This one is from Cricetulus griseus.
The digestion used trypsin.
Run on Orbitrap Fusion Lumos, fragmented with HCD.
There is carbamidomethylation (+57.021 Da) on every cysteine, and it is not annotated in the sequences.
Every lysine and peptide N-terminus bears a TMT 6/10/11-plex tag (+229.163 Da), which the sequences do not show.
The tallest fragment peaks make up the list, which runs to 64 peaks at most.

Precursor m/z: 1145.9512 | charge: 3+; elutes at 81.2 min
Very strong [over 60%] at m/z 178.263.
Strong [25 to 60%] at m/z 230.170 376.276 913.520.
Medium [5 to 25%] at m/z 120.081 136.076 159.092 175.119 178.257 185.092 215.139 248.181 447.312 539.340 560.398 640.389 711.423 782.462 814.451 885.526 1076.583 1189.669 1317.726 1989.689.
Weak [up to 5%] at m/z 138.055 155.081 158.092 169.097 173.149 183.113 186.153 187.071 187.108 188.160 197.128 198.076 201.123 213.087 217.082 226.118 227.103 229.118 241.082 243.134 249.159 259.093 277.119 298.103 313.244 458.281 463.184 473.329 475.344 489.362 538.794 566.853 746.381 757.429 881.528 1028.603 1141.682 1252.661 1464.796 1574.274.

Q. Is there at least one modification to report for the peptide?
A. Modifications to report: none.

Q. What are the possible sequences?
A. LDELGGVYLQFEEGLETTALFVAATYK (confidence 0.99)

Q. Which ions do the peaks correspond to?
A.
| m/z | ion |
|---|---|
| 120.081 | immonium F |
| 136.076 | immonium Y |
| 230.170 | cleaved tag |
| 376.276 | y1+ |
| 458.281 | b2+ |
| 463.184 | int FEEG |
| 539.340 | y2+ |
| 640.389 | y3+ |
| 711.423 | y4+ |
| 757.429 | b5+ |
| 782.462 | y5+ |
| 814.451 | b6+ |
| 881.528 | y6+ |
| 885.526 | a7+ |
| 913.520 | b7+ |
| 1028.603 | y7+ |
| 1076.583 | b8+ |
| 1141.682 | y8+ |
| 1189.669 | b9+ |
| 1317.726 | b10+ |
| 1464.796 | b11+ |

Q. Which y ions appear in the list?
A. y1, y2, y3, y4, y5, y6, y7 and y8.

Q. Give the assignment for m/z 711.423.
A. The annotation at m/z 711.423 is y4+, which stands for the last 4 residues (ATYK), charge 1+.

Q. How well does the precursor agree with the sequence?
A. The theoretical value, m/z 1145.9495, yields a relative error of +1.5 ppm.

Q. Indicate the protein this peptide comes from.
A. Dolichyl-diphosphooligosaccharide--protein glycosyltransferase subunit 2 (Rpn2, A0A9J7G620), residues 191 to 217; number of other genes with the same peptide: 1.